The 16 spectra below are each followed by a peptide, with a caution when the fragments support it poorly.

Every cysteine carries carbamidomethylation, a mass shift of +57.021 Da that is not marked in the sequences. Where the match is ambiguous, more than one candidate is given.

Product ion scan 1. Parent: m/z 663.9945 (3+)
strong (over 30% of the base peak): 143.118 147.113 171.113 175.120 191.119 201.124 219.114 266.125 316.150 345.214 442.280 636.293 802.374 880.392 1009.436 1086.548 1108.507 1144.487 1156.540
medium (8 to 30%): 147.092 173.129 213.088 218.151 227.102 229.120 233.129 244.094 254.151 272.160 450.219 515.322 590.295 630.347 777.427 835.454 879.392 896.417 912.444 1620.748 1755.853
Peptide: AVTVHKDEADM[Oxidation]FDGLPTK 90%
Precursor error: +5.2 ppm; Matched intensity: 27%; Protein's organism: Streptomyces rimosus
Peak assignments: 143.118 is a2, 147.113 is y1, 171.113 is b2, 254.151 is b3-18, 272.160 is b3, 345.214 is y3, 515.322 is y5, 630.347 is y6, 1755.853 is y16-64

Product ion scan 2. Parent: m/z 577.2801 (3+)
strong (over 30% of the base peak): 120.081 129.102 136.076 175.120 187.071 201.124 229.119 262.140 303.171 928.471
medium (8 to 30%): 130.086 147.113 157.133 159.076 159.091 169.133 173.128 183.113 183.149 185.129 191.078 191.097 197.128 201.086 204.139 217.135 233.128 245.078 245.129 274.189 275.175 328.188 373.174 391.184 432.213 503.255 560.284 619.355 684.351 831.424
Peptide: DLVVDMEPFFQAYR 90%
Precursor error: +0.2 ppm; Matched intensity: 40%; Protein's organism: Streptomyces rimosus
Peak assignments: 120.081 is Imm-F, 136.076 is Imm-Y, 175.120 is y1, 201.124 is a2, 229.119 is b2, 328.188 is b3, 684.351 is y5, 831.424 is y6, 928.471 is y7

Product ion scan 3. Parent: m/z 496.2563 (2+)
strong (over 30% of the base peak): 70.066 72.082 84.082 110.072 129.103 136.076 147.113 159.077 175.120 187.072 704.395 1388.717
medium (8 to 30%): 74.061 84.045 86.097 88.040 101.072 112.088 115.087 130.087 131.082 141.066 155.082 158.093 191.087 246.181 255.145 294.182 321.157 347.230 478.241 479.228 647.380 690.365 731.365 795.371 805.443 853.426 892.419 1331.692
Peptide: DATGNSVTVK 99%
Precursor error: -0.1 ppm; Matched intensity: 44%; Protein's organism: Streptomyces rimosus
Peak assignments: 72.082 is Imm-V, 74.061 is Imm-T, 84.082 is Imm-K-17, 88.040 is a1, 129.103 is y1-18, 130.087 is y1-17, 147.113 is y1, 159.077 is a2, 187.072 is b2, 246.181 is y2, 347.230 is y3, 647.380 is y6, 704.395 is y7, 805.443 is y8

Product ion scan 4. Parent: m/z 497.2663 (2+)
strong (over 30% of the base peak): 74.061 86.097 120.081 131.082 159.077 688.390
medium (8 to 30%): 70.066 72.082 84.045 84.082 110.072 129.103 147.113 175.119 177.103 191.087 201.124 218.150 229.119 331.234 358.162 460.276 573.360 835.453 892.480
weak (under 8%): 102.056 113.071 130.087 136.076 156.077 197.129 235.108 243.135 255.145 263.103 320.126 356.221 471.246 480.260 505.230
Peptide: TGFDIEIAK 99%
Precursor error: +0.2 ppm; Matched intensity: 83%; Protein's organism: Streptomyces rimosus
Peak assignments: 74.061 is a1, 84.045 is Imm-E-18, 84.082 is Imm-K-17, 86.097 is Imm-L/I, 102.056 is Imm-E, 120.081 is Imm-F, 129.103 is y1-18, 130.087 is y1-17, 131.082 is a2, 147.113 is y1, 159.077 is b2, 201.124 is y2-17, 218.150 is y2, 229.119 is int DI, 235.108 is int FD-28, 243.135 is int IE, 263.103 is int FD, 320.126 is int GFD, 331.234 is y3, 356.221 is int IEI, 358.162 is int DIE, 460.276 is y4, 471.246 is int DIEI, 505.230 is int FDIE, 573.360 is y5, 688.390 is y6, 835.453 is y7, 892.480 is y8

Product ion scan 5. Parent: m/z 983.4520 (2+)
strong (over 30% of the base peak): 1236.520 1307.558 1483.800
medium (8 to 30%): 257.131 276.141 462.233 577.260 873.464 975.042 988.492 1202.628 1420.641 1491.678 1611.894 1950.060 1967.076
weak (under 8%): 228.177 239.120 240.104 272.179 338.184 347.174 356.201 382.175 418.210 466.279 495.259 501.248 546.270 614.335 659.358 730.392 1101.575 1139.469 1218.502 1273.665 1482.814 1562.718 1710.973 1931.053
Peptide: GAFQAALAPGATMSDDGTER 90%
Precursor error: -0.2 ppm; Matched intensity: 46%; Protein's organism: Streptomyces rimosus
Peak assignments: 347.174 is int AFQ, 418.210 is int AFQA, 462.233 is y4, 546.270 is b6, 577.260 is y5, 659.358 is b7, 730.392 is b8, 1139.469 is y11, 1218.502 is y12-18, 1236.520 is y12, 1307.558 is y13, 1420.641 is y14, 1491.678 is y15, 1562.718 is y16

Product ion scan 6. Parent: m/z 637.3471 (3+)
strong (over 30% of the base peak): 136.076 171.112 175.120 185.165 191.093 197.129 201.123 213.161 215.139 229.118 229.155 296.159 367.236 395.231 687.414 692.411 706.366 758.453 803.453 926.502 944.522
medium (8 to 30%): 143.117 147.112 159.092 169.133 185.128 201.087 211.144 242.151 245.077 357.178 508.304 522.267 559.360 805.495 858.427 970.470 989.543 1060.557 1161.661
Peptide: DDVAAVLAALLDEPATIGR 60%
Peak assignments: 175.120 is y1, 858.427 is y8

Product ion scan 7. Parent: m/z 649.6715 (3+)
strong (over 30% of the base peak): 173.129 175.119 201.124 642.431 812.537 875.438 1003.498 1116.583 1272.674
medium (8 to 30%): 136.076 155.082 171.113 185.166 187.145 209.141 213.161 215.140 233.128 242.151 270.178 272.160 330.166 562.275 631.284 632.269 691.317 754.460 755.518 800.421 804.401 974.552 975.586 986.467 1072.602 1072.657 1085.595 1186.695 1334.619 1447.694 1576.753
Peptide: SLEMTIGVLQALEYSHR 99%
Precursor error: -0.2 ppm; Matched intensity: 61%; Protein's organism: Streptomyces rimosus
Peak assignments: 136.076 is Imm-Y, 171.113 is int IG, 173.129 is a2, 175.119 is y1, 185.166 is int VL-28, 187.145 is int TI-28, 201.124 is b2, 213.161 is int VL, 215.140 is int TI, 242.151 is int LQ, 272.160 is int TIG, 330.166 is b3, 562.275 is y4, 691.317 is y5, 800.421 is y14-18(2+), 804.401 is y6, 875.438 is y7, 986.467 is y8-17, 1003.498 is y8, 1116.583 is y9, 1272.674 is y11

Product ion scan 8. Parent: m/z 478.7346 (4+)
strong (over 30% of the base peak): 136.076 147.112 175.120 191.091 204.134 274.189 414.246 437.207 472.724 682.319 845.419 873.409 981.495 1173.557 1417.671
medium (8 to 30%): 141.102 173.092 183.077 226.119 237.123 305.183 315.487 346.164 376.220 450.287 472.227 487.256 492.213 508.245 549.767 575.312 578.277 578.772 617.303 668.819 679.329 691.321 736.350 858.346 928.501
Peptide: [Gln->pyro-Glu]-QATDLLREEYHDPSVR 90%
Precursor error: -1.5 ppm; Matched intensity: 29%; Protein's organism: Streptomyces rimosus
Peak assignments: 136.076 is Imm-Y, 175.120 is y1, 183.077 is b2, 274.189 is y2, 437.207 is y7(2+), 873.409 is y7

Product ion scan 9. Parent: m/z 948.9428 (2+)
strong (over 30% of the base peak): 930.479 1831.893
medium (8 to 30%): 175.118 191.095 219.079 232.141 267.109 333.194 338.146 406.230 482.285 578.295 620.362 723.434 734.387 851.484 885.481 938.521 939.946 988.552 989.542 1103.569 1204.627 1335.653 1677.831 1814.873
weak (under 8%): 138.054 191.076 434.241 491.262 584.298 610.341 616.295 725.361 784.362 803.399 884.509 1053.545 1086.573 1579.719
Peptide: AM[Oxidation]VENMTDHQIQHLGR isolated at M+1 90%
Matched intensity: 30%
Peak assignments: 175.118 is y1, 219.079 is b2, 232.141 is y2, 482.285 is y4, 610.341 is y5, 723.434 is y6, 725.361 is y12(2+), 851.484 is y7, 939.946 is p-17(2+), 988.552 is y8, 1103.569 is y9, 1204.627 is y10, 1335.653 is y11, 1677.831 is y14

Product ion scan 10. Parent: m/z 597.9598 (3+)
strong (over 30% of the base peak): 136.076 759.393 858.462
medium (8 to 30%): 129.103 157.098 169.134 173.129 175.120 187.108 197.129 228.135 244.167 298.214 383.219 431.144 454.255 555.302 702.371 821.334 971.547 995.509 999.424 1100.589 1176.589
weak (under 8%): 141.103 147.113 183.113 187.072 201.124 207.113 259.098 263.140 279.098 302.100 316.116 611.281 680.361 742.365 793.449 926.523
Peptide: VGAYDGEEIVGFTAAHR 99%
Precursor error: -0.7 ppm; Matched intensity: 69%; Protein's organism: Streptomyces rimosus
Peak assignments: 129.103 is a2, 136.076 is Imm-Y, 157.098 is b2, 175.120 is y1, 187.072 is int GE, 228.135 is b3, 279.098 is int YD, 302.100 is int DGE, 316.116 is int GEE, 383.219 is y3, 431.144 is int DGEE, 454.255 is y4, 555.302 is y5, 702.371 is y6, 742.365 is y7-17, 759.393 is y7, 821.334 is b8, 858.462 is y8, 971.547 is y9, 1100.589 is y10

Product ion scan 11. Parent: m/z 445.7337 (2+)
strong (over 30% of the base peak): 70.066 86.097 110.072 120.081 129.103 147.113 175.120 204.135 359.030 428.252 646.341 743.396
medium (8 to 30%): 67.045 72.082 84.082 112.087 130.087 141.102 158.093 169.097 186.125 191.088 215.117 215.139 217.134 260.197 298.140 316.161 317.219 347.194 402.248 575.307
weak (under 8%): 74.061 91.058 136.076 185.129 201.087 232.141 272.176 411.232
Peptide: FPAEVAEK 99%
Precursor error: -1.9 ppm; Matched intensity: 61%; Protein's organism: Streptomyces rimosus
Peak assignments: 70.066 is Imm-P, 72.082 is Imm-V, 84.082 is Imm-K-17, 120.081 is Imm-F, 129.103 is y1-18, 130.087 is y1-17, 141.102 is int PA-28, 147.113 is y1, 169.097 is int PA, 201.087 is int AE, 217.134 is a2, 298.140 is int PAE, 347.194 is y3, 428.252 is y4-18, 575.307 is y5, 646.341 is y6, 743.396 is y7

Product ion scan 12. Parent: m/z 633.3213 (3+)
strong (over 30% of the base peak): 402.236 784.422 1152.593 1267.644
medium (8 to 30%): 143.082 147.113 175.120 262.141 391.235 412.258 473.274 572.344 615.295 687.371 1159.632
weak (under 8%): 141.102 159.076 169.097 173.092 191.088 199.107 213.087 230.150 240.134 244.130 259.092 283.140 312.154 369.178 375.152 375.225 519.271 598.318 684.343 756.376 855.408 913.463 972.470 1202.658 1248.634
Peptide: AATGTDTKPAAEPDVAPGTK 99%
Precursor error: -0.4 ppm; Matched intensity: 53%; Protein's organism: Streptomyces rimosus
Peak assignments: 141.102 is int PA-28, 143.082 is b2, 147.113 is y1, 159.076 is int TG, 169.097 is int PA, 173.092 is int AT, 213.087 is int PD, 230.150 is y2-18, 240.134 is int PAA, 244.130 is b3, 283.140 is b4-18, 312.154 is int PDV, 369.178 is int PAAE, 375.152 is int TGTD, 402.236 is y4, 473.274 is y5, 519.271 is y11-18(2+), 572.344 is y6, 687.371 is y7, 784.422 is y8, 913.463 is y9, 1152.593 is y12

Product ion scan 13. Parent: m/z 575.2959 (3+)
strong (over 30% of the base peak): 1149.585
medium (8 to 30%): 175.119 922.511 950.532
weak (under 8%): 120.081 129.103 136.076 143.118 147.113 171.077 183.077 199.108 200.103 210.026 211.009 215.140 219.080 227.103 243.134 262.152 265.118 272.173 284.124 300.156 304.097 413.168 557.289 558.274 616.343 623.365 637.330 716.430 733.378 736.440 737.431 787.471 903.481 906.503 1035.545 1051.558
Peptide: DPADRPSAQAVEQALR 60%
Peak assignments: 175.119 is y1, 284.124 is b3, 300.156 is y5-17(2+), 616.343 is y5

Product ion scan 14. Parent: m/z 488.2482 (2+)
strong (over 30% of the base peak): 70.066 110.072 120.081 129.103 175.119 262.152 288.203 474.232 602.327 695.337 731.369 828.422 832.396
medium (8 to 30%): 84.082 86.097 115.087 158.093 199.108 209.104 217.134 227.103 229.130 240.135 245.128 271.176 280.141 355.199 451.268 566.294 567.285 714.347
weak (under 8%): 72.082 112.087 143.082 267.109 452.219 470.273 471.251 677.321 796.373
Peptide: FPEKPDSR 99%
Precursor error: -0.3 ppm; Matched intensity: 53%; Protein's organism: Streptomyces rimosus
Peak assignments: 70.066 is Imm-P, 84.082 is Imm-K-17, 112.087 is Imm-R-17, 120.081 is Imm-F, 158.093 is y1-17, 175.119 is y1, 199.108 is int PE-28, 217.134 is a2, 227.103 is int PE, 245.128 is b2, 262.152 is y2, 355.199 is int PEK, 474.232 is y4, 602.327 is y5, 714.347 is b6, 731.369 is y6, 828.422 is y7

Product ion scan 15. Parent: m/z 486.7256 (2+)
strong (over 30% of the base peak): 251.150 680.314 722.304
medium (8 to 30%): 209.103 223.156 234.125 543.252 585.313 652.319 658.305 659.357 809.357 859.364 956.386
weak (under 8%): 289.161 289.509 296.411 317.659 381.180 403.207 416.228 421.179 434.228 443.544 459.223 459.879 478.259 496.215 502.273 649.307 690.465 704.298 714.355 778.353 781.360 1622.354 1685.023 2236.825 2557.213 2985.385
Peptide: IHPEDM[Oxidation]SK 99%
Precursor error: -1.6 ppm; Matched intensity: 50%; Protein's organism: Streptomyces rimosus
Peak assignments: 223.156 is a2, 251.150 is b2, 381.180 is y3, 421.179 is y7-18(2+), 658.305 is y6-64, 704.298 is y6-18, 722.304 is y6, 859.364 is y7

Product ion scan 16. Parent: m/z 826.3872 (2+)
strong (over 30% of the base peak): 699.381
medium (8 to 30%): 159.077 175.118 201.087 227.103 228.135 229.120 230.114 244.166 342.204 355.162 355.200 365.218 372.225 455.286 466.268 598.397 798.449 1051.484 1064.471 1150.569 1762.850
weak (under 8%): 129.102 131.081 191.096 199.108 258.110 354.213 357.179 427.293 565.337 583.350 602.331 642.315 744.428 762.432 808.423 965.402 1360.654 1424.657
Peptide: VQESSDLATM[Oxidation]HYVR 60%
Peak assignments: 175.118 is y1, 228.135 is b2, 357.179 is b3, 1360.654 is y12-64, 1424.657 is y12

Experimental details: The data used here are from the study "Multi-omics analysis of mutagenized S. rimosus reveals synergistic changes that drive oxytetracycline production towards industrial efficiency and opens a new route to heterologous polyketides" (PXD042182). Sampled organism(s): Streptomyces rimosus subsp. rimosus. Multi-omics comparison of wild-type Streptomyces rimosus with a classical-mutagenesis oxytetracycline hyperproducer, and a derivative in which the oxytetracycline cluster was deleted, grown in mannitol minimal medium. Label-free proteomes were taken during the oxytetracycline production phase (24 h) in biological triplicates. The runs here are MaxQuant peak-list partitions that each contain spectra from all samples. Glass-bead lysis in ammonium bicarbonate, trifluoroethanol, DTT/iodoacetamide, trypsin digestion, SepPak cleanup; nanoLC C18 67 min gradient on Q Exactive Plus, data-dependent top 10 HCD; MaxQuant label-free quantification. Cleaved with trypsin. Fragment peaks have been charge-reduced to 1+ wherever their charge could be determined.